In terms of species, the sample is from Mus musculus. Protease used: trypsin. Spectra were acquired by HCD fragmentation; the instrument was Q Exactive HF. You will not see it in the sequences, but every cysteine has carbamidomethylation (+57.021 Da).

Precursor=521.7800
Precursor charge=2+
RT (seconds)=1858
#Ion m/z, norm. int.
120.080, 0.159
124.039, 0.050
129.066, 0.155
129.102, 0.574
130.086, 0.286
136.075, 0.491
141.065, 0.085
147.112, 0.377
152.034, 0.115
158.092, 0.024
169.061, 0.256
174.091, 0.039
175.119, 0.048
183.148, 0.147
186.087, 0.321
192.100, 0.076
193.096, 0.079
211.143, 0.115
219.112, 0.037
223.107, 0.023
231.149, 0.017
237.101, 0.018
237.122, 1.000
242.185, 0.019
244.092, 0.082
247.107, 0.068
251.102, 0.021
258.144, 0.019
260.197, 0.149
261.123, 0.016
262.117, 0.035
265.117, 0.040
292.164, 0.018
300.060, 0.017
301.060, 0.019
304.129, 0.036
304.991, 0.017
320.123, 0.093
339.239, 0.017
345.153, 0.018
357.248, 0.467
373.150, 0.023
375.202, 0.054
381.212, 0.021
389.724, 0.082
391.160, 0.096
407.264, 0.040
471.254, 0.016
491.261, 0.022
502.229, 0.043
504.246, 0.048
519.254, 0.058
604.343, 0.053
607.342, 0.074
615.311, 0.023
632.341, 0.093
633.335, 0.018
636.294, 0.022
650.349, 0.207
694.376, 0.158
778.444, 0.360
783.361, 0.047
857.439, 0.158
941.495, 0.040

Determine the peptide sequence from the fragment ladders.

A neutral mass of 1041.545 Da follows from the precursor at m/z 521.7800 with charge 2+.

y ladder (C-terminus first), start = water + proton (19.018):
y1 147.112: +128.094 = K
y2 260.197: +113.085 = L/I
y3 407.264: +147.067 = F
y5 650.349: +243.085 = possibly D + Q, or E + N, or G + W (order not shown)
y6 778.444: +128.095 = K
y7 941.495: +163.051 = Y
Intact peptide (MH+) less the final y ion: 101.06 = T

b ladder from the N-terminus, baseline proton = 1.007:
b2 265.117: +264.110 = possibly T + Y (order not shown)
b 636.294: +371.177 = a gap, left open
b 783.361: +147.067 = F
Subtracting water and the last b ion from MH+: 241.18 = possibly K + L/I (order not shown)

Together the steps give TYK[gap 243.085]FLK, with each open stretch written as its mass. I and L are not distinguished.

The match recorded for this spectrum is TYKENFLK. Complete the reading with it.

243.085 = EN (calculated 243.086)
The peptide's calculated mass is 1041.549 Da.

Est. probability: 0.99
Assignments:
mz,ion
147.112,y1
260.197,y2
407.264,y3
650.349,y5
778.444,y6
389.724,y6++
941.495,y7
471.254,y7++
265.117,b2
636.294,b5
783.361,b6
129.102,y1-H2O
130.086,y1-NH3
242.185,y2-H2O
632.341,y5-H2O
381.212,y6-NH3++
247.107,b2-H2O
375.202,b3-H2O
504.246,b4-H2O
237.122,a2
244.092,internal EN
258.144,internal KE
262.117,internal NF
292.164,internal YK
373.150,internal ENF-H2O
391.160,internal ENF
519.254,internal KENF
120.080,immonium F
136.075,immonium Y